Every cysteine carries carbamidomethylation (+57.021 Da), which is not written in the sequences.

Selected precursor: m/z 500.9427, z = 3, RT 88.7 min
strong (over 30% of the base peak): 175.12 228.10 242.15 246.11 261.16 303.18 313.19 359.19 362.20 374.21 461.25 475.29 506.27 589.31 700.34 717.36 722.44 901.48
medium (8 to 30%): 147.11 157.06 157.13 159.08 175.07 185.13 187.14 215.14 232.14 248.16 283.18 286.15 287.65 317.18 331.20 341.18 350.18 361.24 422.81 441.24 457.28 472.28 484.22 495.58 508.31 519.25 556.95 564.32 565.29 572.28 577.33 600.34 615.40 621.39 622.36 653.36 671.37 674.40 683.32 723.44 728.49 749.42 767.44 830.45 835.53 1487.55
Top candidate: SSALLQALQQSAAGR [99%]
PTMs: none
Molecular formula: C62H109N21O22
Calculated monoisotopic mass: 1499.8056 Da
Intensity explained: 57%
Backbone bonds with an ion: 13 of 14
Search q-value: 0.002
Neutral mass: 1499.806 Da
Specificity: one end was not made by the enzyme
Order not fixed by the main ion series: none
Assignments: 175.12 (y1+); 232.14 (y2+); 303.18 (y3+); 374.21 (y4+); 461.25 (y5+); 589.31 (y6+); 717.36 (y7+); 830.45 (y8+); 901.48 (y9+); 175.07 (b2+); 246.11 (b3+); 359.19 (b4+); 472.28 (b5+); 600.34 (b6+); 671.37 (b7+); 286.15 (y3-NH3+); 572.28 (y6-NH3+); 700.34 (y7-NH3+); 350.18 (y7-H2O++); 506.27 (y10-H2O++); 157.06 (b2-H2O+); 228.10 (b3-H2O+); 341.18 (b4-H2O+); 653.36 (b7-H2O+); 767.44 (b8-NH3+); 157.13 (int AL-CO); 159.08 (int SA); 185.13 (int AL); 242.15 (int LQ); 313.19 (int LQA); 441.24 (int QALQ)

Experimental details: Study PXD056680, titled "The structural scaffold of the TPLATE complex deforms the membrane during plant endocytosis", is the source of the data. The sample was sourced from Arabidopsis thaliana. Proteins were subjected to digestion with trypsin.